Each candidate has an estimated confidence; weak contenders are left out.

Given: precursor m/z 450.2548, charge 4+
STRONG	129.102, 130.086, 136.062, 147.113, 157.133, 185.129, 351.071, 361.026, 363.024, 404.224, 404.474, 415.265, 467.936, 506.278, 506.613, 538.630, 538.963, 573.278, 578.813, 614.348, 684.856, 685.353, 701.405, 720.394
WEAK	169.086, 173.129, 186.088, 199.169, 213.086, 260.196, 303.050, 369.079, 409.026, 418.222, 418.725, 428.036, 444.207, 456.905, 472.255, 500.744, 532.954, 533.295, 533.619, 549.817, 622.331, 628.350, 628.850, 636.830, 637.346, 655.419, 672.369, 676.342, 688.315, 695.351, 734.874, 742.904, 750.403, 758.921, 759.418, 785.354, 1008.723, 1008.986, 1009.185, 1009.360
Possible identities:
1. AIPDFRPGDTLRVNVK, 0.90
Elemental formula: C80H132N24O23; Explained intensity: 58%; Backbone bonds with an ion: 6 of 15; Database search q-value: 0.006
Fragment assignments: {"147.113": "y1+", "415.265": "y7++", "549.817": "y10++", "701.405": "y12++", "467.936": "y12+++", "758.921": "y13++", "506.278": "y13+++", "538.630": "y14+++", "404.224": "y14++++", "185.129": "b2+", "129.102": "y1-H2O+", "130.086": "y1-NH3+", "750.403": "y13-NH3++", "418.725": "b8-H2O++", "157.133": "a2+", "404.474": "y14++++ 13C", "506.613": "y13+++ 13C", "538.963": "y14+++ 13C"}

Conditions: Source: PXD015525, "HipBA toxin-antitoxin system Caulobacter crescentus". Source organism: Caulobacter vibrioides NA1000. Sample details: strain: NA1000; material: cells; genotype: wild type; time: exponential phase; medium: PYE; extract: SCX fraction, IMAC phosphopeptide enrichment. The proteins underwent trypsin digestion. Fragmentation by HCD; spectra measured on Q Exactive.